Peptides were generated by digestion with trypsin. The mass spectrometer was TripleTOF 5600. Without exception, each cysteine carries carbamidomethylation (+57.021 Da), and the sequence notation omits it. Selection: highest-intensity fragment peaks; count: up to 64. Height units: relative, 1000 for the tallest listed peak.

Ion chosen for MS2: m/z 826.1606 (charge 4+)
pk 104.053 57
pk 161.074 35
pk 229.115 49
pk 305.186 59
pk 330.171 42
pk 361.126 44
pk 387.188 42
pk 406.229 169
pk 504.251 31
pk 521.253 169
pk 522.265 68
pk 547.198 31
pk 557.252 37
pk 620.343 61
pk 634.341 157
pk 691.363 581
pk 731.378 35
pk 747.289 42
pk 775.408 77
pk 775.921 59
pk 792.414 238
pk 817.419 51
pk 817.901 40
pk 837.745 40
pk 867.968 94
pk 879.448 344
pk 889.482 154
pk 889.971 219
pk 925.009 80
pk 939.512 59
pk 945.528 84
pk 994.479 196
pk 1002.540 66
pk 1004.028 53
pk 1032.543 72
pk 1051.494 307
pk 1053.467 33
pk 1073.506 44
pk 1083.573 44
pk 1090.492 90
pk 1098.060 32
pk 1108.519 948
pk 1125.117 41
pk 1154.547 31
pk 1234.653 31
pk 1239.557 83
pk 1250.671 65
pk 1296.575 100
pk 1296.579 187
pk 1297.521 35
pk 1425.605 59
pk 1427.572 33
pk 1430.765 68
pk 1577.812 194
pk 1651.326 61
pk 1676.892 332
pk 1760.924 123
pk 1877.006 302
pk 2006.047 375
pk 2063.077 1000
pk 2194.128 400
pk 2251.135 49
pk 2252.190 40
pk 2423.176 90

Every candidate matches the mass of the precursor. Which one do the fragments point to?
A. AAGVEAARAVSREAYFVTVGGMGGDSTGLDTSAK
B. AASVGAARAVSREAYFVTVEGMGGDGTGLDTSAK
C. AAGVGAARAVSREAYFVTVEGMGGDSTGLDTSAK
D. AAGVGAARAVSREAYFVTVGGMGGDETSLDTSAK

AAGVGAARAVSREAYFVTVEGMGGDSTGLDTSAK, option C. Matched b and y ion counts: 17 for A, 6 for B, 23 for C and 11 for D.

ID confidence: 99%
Peak labels: y3 (305.186) | y4 (406.229) | y5 (521.253) | y6 (634.341) | y7 (691.363) | y8 (792.414) | y9 (879.448) | y10 (994.479) | y11 (1051.494) | y12 (1108.519) | y13 (1239.557) | y14 (1296.575) | y15 (1425.605) | b15 (1430.765) | b16 (1577.812) | b17 (1676.892) | b18^2 (889.482) | b19 (1877.006) | b20 (2006.047) | b21 (2063.077) | b22 (2194.128) | b23 (2251.135) | b25 (2423.176) | y12-H2O (1090.492) | b14-NH3 (1250.671) | b18-NH3 (1760.924) | internal TVEG (387.188) | Imm-M (104.053)